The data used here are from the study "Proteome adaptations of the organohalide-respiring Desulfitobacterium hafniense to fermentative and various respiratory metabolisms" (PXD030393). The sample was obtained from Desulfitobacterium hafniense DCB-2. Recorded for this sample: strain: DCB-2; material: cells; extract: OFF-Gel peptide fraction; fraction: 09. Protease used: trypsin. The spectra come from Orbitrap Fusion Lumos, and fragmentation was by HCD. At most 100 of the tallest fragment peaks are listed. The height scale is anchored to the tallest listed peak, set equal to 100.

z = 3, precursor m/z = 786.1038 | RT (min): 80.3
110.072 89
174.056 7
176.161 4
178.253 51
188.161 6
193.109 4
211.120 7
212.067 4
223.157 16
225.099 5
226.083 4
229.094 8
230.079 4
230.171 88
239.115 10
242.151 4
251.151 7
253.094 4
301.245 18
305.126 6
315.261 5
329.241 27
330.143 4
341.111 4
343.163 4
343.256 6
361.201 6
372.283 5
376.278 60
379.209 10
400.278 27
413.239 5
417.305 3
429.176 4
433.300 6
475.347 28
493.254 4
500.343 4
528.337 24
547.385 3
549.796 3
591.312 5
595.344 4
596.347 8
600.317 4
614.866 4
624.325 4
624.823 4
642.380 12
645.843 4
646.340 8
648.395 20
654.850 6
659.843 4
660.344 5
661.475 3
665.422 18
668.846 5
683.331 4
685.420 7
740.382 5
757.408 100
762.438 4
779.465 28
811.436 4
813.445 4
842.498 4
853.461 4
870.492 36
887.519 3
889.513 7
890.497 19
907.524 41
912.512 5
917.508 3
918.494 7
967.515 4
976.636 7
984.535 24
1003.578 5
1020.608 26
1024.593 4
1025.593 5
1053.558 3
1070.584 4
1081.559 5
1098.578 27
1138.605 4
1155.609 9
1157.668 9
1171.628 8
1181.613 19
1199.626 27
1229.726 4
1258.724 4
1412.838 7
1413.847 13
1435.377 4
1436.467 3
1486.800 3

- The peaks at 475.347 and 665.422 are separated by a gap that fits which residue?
  The two peaks differ by 190.075; this matches tryptophan (W) with oxidation to kynurenine, residue mass 190.074.

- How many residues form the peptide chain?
  16 amino acid residues.

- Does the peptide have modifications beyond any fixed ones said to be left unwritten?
  Yes, this peptide carries a TMT 6/10/11-plex tag on the N-terminus, oxidation to kynurenine on W14 and a TMT 6/10/11-plex tag on K16.

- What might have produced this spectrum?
  * [+229.1629]-VAQNDINNTHIQNW[+3.9949]VK[+229.1629] 0.90

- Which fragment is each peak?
  y1 376.278, y2 475.347, y3 665.422, y4 779.465, y5 907.524, y6 1020.608, y7 1157.668, y8 1258.724, y10 1486.800, b1 329.241, b2 400.278, b3 528.337, b4 642.380, b5 757.408, b6 870.492, b7 984.535, b8 1098.578, b9 1199.626, b10++ 668.846, y3-NH3 648.395, y4-NH3 762.438, y5-NH3 890.497, y6-NH3 1003.578, b5-NH3 740.382, b6-NH3 853.461, b7-NH3 967.515, b8-NH3 1081.559, b9-H2O 1181.613, b10-H2O++ 659.843, a1 301.245, a2 372.283, a3 500.343, a6 842.498, a8 1070.584, a9 1171.628, internal TH-CO 211.120, internal HI-CO 223.157, internal NN 229.094, internal ND 230.079, internal TH 239.115, internal IQ 242.151, internal HI 251.151, internal NW[+3.9949] 305.126, internal NNT 330.143, internal NDI 343.163, internal HIQ 379.209, internal AQND 429.176, internal HIQN 493.254, H immonium 110.072, cleaved tag 230.171, b10-H2O++ 13C 660.344

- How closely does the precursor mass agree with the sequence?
  The error is +8.3 ppm, given a calculated m/z of 786.0973.